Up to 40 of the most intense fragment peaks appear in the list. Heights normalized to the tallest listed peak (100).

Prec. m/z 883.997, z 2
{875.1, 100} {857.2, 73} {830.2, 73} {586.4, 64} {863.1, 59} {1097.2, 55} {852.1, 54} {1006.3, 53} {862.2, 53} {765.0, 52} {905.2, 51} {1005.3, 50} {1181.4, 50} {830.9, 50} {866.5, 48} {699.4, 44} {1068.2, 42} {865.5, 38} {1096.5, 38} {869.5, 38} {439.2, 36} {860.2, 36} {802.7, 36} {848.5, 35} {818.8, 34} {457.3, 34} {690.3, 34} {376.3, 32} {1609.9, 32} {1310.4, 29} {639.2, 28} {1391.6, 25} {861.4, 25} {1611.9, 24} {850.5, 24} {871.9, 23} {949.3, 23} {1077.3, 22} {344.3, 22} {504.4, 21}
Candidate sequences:
#1 [TMT6plex]-NLELYSQWQK[TMT6plex]: 99%
Monoisotopic mass: 1765.9769 Da
Cleavages seen: 9 of 9
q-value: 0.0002
Taxon: Homo sapiens
Labelled peaks:
| m/z | ion |
|---|---|
| 344.3 | b1+ |
| 376.3 | y1+ |
| 504.4 | y2+ |
| 690.3 | y3+ |
| 699.4 | b4+ |
| 862.2 | b5+ |
| 875.1 | prec-H2O++ |
| 905.2 | y5+ |
| 949.3 | b6+ |
| 1068.2 | y6+ |
| 1077.3 | b7+ |
| 1181.4 | y7+ |
| 1310.4 | y8+ |
| 1391.6 | b9+ |

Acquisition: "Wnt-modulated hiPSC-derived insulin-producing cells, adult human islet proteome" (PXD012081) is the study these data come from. Biological source: Homo sapiens. Experimental condition: run type: fraction series; material: hiPSC-derived pancreatic endocrine cells and adult pancreatic islets (mixed in TMT pool); extract: basic pH reversed-phase peptide fraction. The enzyme used for digestion was trypsin. The fragmentation method was CID, and the measurements were made on Orbitrap Fusion. Expect fragment mass errors of up to 0.5 m/z.